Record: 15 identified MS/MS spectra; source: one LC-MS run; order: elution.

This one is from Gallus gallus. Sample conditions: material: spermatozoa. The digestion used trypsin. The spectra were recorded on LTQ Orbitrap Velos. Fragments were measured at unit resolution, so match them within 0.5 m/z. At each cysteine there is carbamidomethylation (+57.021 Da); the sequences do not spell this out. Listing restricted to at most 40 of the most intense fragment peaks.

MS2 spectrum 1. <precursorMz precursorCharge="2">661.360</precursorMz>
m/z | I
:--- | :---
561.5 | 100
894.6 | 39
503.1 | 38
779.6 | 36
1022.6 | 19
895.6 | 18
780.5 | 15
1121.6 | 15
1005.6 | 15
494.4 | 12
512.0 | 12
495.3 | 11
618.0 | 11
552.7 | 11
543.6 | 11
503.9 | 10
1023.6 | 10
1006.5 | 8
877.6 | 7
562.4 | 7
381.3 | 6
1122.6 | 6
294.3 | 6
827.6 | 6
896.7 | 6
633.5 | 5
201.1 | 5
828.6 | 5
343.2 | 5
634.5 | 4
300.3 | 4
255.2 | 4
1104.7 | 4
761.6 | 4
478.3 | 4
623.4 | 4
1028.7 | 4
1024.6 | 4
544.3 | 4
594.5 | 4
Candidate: SLVQDKGVNSFK (0.99)
Identified fragments:
y2: 294.3
y3: 381.3
y4: 495.3
y5: 594.5
y7: 779.6
y8: 894.6
y9: 1022.6
y9 2+: 512.0
y10: 1121.6
y10 2+: 561.5
y11 2+: 618.0
b2: 201.1
b3: 300.3
b8: 827.6
b10: 1028.7
y4-NH3: 478.3
y6-H2O: 633.5
y7-H2O: 761.6
y8-NH3: 877.6
y9-NH3: 1005.6
y9-H2O 2+: 503.1
y10-NH3: 1104.7
y7 13C: 780.5
y8 13C: 895.6
y9-NH3 13C: 1006.5
y9 13C: 1023.6
y10 13C: 1122.6

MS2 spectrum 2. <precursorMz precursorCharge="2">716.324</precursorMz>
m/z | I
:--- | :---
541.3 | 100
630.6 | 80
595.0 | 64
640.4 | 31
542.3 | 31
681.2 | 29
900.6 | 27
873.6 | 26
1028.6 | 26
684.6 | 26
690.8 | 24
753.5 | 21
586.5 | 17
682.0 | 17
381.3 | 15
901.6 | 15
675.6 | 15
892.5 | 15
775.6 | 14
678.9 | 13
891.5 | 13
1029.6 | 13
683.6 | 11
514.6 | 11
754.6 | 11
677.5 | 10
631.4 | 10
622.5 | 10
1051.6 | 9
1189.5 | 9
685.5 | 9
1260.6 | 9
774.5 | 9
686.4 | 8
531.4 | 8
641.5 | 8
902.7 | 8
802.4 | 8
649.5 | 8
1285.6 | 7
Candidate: ATACQM[+15.9949]LVCYAK (0.99)
Identified fragments:
y3: 381.3
y4: 541.3
y5: 640.4
y6: 753.5
y7: 900.6
y8: 1028.6
y9 2+: 595.0
y10 2+: 630.6
y11 2+: 681.2
b8: 891.5
b9: 1051.6
b11: 1285.6
b7-H2O: 774.5
b8-H2O: 873.6
y4 13C: 542.3
y5 13C: 641.5
y6 13C: 754.6
y7 13C: 901.6
y8 13C: 1029.6

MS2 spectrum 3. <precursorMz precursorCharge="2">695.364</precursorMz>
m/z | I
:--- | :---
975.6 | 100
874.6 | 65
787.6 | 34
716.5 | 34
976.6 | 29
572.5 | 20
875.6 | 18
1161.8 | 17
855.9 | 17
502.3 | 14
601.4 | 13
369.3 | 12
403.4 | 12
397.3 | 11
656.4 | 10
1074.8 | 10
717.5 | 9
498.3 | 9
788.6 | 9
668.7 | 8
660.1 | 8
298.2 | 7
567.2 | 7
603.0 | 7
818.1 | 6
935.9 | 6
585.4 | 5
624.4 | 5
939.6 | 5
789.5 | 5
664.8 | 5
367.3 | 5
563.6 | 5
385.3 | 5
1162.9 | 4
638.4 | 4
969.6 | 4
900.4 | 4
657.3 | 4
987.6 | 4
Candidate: IDSVTSADVVNAAK (0.99)
Identified fragments:
y4: 403.4
y5: 502.3
y6: 601.4
y7: 716.5
y8: 787.6
y9: 874.6
y10: 975.6
y11: 1074.8
y12: 1161.8
b10: 987.6
y12-H2O 2+: 572.5
b3-H2O: 298.2
b4-H2O: 397.3
b5-H2O: 498.3
b6-H2O: 585.4
b7-H2O: 656.4
b10-H2O: 969.6
b7-H2O 13C: 657.3
y7 13C: 717.5
y8 13C: 788.6
y9 13C: 875.6
y10 13C: 976.6
y12 13C: 1162.9

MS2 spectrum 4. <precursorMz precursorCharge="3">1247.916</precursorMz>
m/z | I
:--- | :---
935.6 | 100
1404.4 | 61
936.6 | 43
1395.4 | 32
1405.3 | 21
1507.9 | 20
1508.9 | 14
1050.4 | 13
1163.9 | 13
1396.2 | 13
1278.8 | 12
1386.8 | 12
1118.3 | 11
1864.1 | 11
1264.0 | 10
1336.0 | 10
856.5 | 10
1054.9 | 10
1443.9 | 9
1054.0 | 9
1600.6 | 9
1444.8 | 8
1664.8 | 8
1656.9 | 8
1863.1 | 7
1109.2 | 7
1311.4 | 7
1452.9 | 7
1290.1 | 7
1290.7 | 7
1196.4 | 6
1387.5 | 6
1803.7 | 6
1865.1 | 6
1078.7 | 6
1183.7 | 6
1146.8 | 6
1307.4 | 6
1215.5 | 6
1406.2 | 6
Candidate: HGGYKPTDEHKTDLNADNLQGGDDLDPNYVLSSR (0.90)
Identified fragments:
y8: 935.6
y10: 1163.9
y11: 1278.8
y14: 1507.9
y17: 1863.1
y29 2+: 1600.6
b8: 856.5
b19 2+: 1054.0
b20 2+: 1118.3
b24 2+: 1290.1
b26 2+: 1404.4
b27 2+: 1452.9
b20-H2O 2+: 1109.2
b26-H2O 2+: 1395.4
y26 2+ or b27-H2O 2+: 1443.9
y8 13C: 936.6
y14 13C: 1508.9

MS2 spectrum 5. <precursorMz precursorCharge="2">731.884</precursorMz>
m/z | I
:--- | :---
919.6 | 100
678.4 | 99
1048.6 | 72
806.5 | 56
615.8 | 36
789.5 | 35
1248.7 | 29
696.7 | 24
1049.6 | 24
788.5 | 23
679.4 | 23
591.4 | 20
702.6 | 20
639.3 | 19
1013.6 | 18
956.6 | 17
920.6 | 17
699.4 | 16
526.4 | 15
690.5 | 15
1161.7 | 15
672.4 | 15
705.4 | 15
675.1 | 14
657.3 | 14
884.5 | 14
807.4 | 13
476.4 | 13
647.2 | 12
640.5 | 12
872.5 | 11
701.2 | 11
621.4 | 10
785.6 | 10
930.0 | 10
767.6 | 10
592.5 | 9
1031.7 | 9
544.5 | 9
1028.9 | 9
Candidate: LTSLELQSDDITK (0.99)
Identified fragments:
y4: 476.4
y5: 591.4
y6: 678.4
y7: 806.5
y8: 919.6
y9: 1048.6
y10: 1161.7
y11: 1248.7
b5: 544.5
b6: 657.3
b7: 785.6
b8: 872.5
b5-H2O: 526.4
y5 13C: 592.5
y6 13C: 679.4
y7 13C: 807.4
y8 13C: 920.6
y9 13C: 1049.6

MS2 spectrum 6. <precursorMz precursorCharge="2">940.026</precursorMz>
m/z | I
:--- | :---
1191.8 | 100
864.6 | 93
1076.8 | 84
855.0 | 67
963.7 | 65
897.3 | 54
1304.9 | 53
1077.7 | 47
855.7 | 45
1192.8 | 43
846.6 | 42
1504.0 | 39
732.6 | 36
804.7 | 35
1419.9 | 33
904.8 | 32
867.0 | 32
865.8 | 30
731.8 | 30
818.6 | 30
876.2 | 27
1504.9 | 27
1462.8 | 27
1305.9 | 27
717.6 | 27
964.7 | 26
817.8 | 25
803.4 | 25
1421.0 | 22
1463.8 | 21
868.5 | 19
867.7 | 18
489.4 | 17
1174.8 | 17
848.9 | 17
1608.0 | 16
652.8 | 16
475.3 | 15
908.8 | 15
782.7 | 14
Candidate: AVTSTDIDIVFNKVKTK (0.99)
Identified fragments:
y4: 475.3
y6: 717.6
y7: 864.6
y8: 963.7
y9: 1076.8
y10: 1191.8
y11: 1304.9
y12: 1419.9
y14: 1608.0
y14 2+: 804.7
y15 2+: 855.0
y16 2+: 904.8
b8: 803.4
b14: 1504.0
b16 2+: 867.0
y10-NH3: 1174.8
y7 13C: 865.8
y8 13C: 964.7
y9 13C: 1077.7
y10 13C: 1192.8
y11 13C: 1305.9
y12 13C: 1421.0
b14 13C: 1504.9

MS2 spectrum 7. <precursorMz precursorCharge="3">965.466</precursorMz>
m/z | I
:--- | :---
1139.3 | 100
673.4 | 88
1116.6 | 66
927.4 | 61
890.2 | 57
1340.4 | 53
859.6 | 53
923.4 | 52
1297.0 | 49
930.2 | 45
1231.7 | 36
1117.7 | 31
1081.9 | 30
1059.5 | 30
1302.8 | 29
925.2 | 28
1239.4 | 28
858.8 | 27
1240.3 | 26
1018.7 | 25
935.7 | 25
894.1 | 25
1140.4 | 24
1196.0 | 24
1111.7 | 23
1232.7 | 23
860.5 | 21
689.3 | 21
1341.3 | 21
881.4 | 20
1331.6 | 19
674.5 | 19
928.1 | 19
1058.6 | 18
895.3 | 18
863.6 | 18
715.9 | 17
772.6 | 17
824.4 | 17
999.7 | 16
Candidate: NTSDSINFYHGVEKADGTVSVPATWAK (0.99)
Identified fragments:
y6: 673.4
y7: 772.6
y8: 859.6
y10: 1059.5
y11: 1116.6
y12: 1231.7
y13: 1302.8
y17 2+: 858.8
y18 2+: 927.4
y20 2+: 1081.9
y21 2+: 1139.3
y23 2+: 1239.4
y24 2+: 1297.0
y25 2+: 1340.4
y25 3+: 894.1
b16 2+: 890.2
b19 2+: 1018.7
b21 2+: 1111.7
y19-H2O 2+: 999.7
y22 2+ or b23 2+: 1196.0
y6 13C: 674.5
y8 13C: 860.5
y11 13C: 1117.7
y12 13C: 1232.7

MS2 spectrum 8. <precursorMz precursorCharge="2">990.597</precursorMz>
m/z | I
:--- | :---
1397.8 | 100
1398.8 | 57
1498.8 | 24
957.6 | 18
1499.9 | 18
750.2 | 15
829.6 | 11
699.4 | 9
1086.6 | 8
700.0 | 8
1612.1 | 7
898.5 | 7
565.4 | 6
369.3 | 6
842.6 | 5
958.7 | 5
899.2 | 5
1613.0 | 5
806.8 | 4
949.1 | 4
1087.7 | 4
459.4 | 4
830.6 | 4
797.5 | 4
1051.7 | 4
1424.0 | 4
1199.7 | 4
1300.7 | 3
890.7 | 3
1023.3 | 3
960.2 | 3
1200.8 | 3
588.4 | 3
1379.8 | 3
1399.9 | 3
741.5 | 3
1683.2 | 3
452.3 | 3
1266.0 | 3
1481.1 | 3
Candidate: ALLALTPTLEKLQEVKGR (0.99)
Identified fragments:
y4: 459.4
y5: 588.4
y7: 829.6
y8: 957.6
y9: 1086.6
y10: 1199.7
y11: 1300.7
y12: 1397.8
y13: 1498.8
y13 2+: 750.2
y14: 1612.1
y14 2+: 806.8
y15: 1683.2
y16 2+: 898.5
b4: 369.3
y12-H2O: 1379.8
y13-H2O: 1481.1
y14-H2O 2+: 797.5
b6-H2O: 565.4
y6-NH3 or y12 2+: 699.4
y7 13C: 830.6
y8 13C: 958.7
y9 13C: 1087.7
y10 13C: 1200.8
y12 13C: 1398.8
y13 13C: 1499.9
y14 13C: 1613.0

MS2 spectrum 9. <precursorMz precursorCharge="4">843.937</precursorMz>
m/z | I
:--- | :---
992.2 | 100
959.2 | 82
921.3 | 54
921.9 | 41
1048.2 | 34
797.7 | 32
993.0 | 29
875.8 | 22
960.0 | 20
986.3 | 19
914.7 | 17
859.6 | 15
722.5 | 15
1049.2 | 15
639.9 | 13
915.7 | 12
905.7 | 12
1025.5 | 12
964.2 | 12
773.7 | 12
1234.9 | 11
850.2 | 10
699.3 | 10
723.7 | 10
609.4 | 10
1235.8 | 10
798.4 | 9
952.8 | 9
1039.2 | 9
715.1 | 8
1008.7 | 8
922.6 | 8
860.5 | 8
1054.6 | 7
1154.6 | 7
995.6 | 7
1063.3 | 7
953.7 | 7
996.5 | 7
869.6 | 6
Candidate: ADNVVLHRPFEPAVEGTLCLTGHHLIFSSR (0.99)
Identified fragments:
y5: 609.4
y6: 722.5
y7: 859.6
y10: 1154.6
y15 2+: 850.2
y16 2+: 914.7
y17 2+: 964.2
y19 2+: 1048.2
y19 3+: 699.3
y22 2+: 1234.9
y23 3+: 875.8
y24 3+: 921.3
y25 3+: 959.2
y26 3+: 992.2
y28 3+: 1063.3
b11 2+: 639.9
b14 2+: 773.7
y19-H2O 2+: 1039.2
b8 or y16-H2O 2+: 905.7
y7 13C: 860.5

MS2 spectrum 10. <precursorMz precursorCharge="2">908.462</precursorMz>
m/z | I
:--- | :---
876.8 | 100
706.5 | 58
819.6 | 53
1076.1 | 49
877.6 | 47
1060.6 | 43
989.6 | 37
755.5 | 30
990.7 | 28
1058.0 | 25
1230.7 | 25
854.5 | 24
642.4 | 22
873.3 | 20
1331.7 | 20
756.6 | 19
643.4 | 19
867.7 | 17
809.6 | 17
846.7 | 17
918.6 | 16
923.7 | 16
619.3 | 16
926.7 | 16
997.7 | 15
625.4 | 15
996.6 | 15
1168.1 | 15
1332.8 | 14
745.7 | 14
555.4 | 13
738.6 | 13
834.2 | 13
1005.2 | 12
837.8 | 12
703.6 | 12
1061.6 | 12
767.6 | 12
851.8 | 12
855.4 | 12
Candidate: AAALSATGLAAVLSHM[+15.9949]CR (0.99)
Identified fragments:
y4: 619.3
y5: 706.5
y6: 819.6
y7: 918.6
y8: 989.6
y9: 1060.6
y11: 1230.7
y12: 1331.7
y14 2+: 745.7
y16 2+: 837.8
y17 2+: 873.3
b12: 997.7
b8-H2O: 625.4
b9-H2O: 738.6
b10-H2O: 809.6
y8 13C: 990.7
y9 13C: 1061.6
y12 13C: 1332.8

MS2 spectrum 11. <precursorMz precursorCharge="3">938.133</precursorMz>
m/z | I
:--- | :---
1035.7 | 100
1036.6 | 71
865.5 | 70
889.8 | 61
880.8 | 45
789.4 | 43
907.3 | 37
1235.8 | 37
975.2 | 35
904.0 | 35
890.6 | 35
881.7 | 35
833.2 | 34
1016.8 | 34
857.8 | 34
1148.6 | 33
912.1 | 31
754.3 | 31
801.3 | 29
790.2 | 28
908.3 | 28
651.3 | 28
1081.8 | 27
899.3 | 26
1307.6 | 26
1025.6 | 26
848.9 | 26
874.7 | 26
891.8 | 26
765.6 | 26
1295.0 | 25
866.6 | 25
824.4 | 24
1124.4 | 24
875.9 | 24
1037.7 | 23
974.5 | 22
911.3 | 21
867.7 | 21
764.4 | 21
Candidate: KPGM[+15.9949]TRDDLFNTNASIVATLTTACAK (0.90)
Identified fragments:
y6: 651.3
y7: 764.4
y8: 865.5
y10: 1035.7
y11: 1148.6
y12: 1235.8
b13 2+: 754.3
b14 2+: 789.4
b15 2+: 833.2
b18 2+: 974.5
b20 2+: 1081.8
b16 2+ or b25 3+: 889.8
y8 13C: 866.6
y10 13C: 1036.6

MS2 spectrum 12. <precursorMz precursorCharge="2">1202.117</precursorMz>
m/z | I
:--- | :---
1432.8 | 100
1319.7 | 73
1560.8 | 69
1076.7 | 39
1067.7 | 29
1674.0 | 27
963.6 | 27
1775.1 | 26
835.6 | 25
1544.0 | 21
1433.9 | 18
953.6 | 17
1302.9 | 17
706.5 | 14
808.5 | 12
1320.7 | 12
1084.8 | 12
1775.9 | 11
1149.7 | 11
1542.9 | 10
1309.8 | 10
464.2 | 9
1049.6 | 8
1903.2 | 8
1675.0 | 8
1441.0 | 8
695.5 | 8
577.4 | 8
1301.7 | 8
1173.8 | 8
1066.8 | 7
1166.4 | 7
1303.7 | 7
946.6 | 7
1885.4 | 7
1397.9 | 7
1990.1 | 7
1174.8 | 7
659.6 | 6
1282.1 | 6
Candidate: QLATSQTLQLQDLQEELTSTR (0.99)
Identified fragments:
y4: 464.2
y5: 577.4
y6: 706.5
y7: 835.6
y8: 963.6
y9: 1076.7
y11: 1319.7
y12: 1432.8
y13: 1560.8
y14: 1674.0
y15: 1775.1
y16: 1903.2
y17: 1990.1
b10: 1084.8
b13: 1441.0
y8-NH3: 946.6
y10-H2O: 1173.8
y11-H2O: 1301.7
y11-NH3: 1302.9
y13-H2O: 1542.9
y13-NH3: 1544.0
b9-H2O: 953.6
b10-H2O: 1066.8
b10-NH3: 1067.7
b12-H2O: 1309.8
y10-H2O 13C: 1174.8
y11-NH3 13C: 1303.7
y11 13C: 1320.7
y12 13C: 1433.9
y14 13C: 1675.0
y15 13C: 1775.9

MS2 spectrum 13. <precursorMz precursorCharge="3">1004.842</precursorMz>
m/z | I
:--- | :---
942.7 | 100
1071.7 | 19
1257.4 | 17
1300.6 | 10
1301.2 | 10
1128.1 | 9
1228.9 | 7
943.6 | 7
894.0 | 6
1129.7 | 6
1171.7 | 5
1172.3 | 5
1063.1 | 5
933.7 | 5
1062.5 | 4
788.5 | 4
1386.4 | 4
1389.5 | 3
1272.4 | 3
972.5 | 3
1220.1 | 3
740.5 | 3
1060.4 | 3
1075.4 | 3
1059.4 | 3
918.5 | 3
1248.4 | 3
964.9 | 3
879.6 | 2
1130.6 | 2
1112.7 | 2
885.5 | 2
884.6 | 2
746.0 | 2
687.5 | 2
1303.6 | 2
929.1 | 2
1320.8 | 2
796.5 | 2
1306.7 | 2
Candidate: ELGLSGNSLEEPPAQTGSWASLTHVYLR (0.90)
Identified fragments:
y5: 687.5
y6: 788.5
y16 2+: 894.0
y17 2+: 942.7
y19 2+: 1071.7
y20 2+: 1128.1
y21 2+: 1171.7
y23 2+: 1257.4
y24 2+: 1300.6

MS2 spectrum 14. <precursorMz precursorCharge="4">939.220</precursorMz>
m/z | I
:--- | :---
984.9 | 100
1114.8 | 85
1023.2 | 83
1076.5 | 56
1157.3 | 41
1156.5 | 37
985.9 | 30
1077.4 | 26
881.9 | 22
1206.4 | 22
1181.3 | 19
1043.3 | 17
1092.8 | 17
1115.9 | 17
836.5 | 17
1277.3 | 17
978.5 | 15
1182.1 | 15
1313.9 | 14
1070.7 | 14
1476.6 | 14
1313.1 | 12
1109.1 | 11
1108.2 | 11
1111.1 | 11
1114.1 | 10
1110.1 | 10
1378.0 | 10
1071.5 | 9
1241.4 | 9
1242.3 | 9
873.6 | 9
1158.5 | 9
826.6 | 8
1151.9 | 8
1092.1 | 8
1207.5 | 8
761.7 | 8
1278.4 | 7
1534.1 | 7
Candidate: LTSLNCDPTEAAAVGAVEASFKCCSGAIIVLTKSGR (0.90)
Identified fragments:
y8: 873.6
y11: 1114.8
y14 2+: 761.7
y20 2+: 1092.1
y22 2+: 1156.5
y24 2+: 1241.4
y32 3+: 1114.1
y33 3+: 1151.9
y11 13C: 1115.9

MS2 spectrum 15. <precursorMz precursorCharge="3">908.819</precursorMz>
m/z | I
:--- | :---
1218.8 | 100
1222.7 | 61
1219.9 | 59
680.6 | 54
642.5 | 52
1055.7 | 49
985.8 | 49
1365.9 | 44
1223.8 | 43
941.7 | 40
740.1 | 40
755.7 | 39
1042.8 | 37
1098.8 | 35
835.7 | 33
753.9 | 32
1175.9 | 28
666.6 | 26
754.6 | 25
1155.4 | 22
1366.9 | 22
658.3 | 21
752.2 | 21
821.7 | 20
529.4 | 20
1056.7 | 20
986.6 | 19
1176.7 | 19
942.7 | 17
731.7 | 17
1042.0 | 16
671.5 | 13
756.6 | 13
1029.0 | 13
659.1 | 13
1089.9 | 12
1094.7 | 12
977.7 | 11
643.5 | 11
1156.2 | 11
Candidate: AFRPGIYTSTQHFYNWILLQLR (0.99)
Identified fragments:
y4: 529.4
y6: 755.7
y7: 941.7
y8: 1055.7
y9: 1218.8
y10: 1365.9
y11 2+: 752.2
y19 2+: 1175.9
b10: 1094.7
b11: 1222.7
b12 2+: 680.6
b13 2+: 753.9
b14 2+: 835.7
b16 2+: 985.8
b19 2+: 1155.4
b12-H2O 2+: 671.5
y5 or b6: 642.5
y16 2+ or b17 2+: 1042.0
b18-H2O 2+ or y17-H2O 2+: 1089.9
y17 2+ or b18 2+: 1098.8
y6 13C: 756.6
y7 13C: 942.7
y8 13C: 1056.7
y9 13C: 1219.9
b11 13C: 1223.8
y10 13C: 1366.9